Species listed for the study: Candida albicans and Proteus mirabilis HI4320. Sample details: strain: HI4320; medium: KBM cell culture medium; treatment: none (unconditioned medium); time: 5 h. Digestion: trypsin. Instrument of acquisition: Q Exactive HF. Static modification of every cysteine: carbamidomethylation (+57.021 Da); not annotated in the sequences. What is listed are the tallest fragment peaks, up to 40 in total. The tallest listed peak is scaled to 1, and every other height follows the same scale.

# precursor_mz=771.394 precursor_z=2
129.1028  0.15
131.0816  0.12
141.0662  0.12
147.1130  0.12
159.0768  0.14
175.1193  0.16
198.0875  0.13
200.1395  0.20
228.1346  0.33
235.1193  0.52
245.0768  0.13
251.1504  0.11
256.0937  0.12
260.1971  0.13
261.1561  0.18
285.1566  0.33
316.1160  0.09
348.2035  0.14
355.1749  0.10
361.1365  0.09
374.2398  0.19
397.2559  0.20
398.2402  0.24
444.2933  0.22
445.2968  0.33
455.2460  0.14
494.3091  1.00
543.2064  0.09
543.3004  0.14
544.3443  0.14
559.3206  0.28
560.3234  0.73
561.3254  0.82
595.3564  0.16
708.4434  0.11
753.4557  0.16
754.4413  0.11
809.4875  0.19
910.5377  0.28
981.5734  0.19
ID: ASGTDEATTLTPHIK
Assignment confidence: 99%
Modifications: none | Chemical formula: C65H108N18O25 | Theoretical neutral mass: 1540.7733 Da | Matched intensity: 38% | Species: Proteus mirabilis | Observed mass: 1540.773 Da | Order taken from the database: A1-S2, G3-E6
Annotation: 147.1130 = y1 | 260.1971 = y2 | 397.2559 = y3 | 494.3091 = y4 | 595.3564 = y5 | 708.4434 = y6 | 809.4875 = y7 | 910.5377 = y8 | 981.5734 = y9 | 159.0768 = b2 | 129.1028 = y1-18 | 141.0662 = b2-18 | 198.0875 = b3-18 | 543.2064 = b6-18 | 131.0816 = a2 | 316.1160 = DEA internal | 348.2035 = PHI internal | 361.1365 = SGTD internal